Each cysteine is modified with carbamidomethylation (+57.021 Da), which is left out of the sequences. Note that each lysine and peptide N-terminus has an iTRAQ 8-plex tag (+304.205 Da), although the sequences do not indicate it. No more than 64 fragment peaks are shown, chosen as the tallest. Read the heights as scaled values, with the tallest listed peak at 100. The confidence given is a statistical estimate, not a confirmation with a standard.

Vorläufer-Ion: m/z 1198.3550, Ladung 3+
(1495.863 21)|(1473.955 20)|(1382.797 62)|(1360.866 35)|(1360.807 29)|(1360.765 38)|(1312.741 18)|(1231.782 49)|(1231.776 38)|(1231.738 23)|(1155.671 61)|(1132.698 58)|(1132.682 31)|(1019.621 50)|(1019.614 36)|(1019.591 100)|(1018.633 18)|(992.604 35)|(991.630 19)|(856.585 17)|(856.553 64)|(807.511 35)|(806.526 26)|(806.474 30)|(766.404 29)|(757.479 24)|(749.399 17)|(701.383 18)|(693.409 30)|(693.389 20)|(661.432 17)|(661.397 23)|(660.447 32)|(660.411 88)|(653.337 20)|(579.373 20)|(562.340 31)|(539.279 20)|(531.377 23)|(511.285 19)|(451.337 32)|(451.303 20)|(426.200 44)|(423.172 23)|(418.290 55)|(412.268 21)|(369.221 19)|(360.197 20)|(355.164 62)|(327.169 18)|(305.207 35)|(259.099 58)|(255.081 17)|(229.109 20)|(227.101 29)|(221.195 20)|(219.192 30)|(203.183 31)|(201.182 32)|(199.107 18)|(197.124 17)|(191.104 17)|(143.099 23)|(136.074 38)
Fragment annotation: y2 at 579.37 | y3 at 693.41 | y6 at 992.60 | y7 at 1155.67 | y10 at 1382.80 | y11 at 1495.86 | b1 at 418.29 | b2 at 531.38 | b3 at 660.41 | b4 at 757.48 | b5 at 856.55 | b6 at 1019.61 | b7 at 1132.70 | b8 at 1231.78 | b9 at 1360.81 | y2-17 at 562.34 | y22-17^2 at 1360.77 | internal-PEQ at 355.16 | internal-QAPE at 426.20 | internal-PEQAL at 539.28 | internal-PVYLVE at 701.38 | imm. Y at 136.07
Best match: LLEPVYLVEIQAPEQALGGIYSVLNQK
Est. probability: 0.99
Modified residues: only the fixed ones
Molecular formula: C152[13C]14H270N38[15N]2O47
Mass error: +1.5 ppm
Matched intensity: 44%
Bond coverage: 15 of 26
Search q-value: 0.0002
Measured neutral mass: 3592.043 Da

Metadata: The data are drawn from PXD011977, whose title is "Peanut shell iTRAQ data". The sample was sourced from Arachis hypogaea. Sample details: run type: fraction series; material: shell; extract: high-pH reversed-phase peptide fraction; itraq channels: mixed treatment conditions. Protease used: trypsin. Spectrometer: TripleTOF 5600.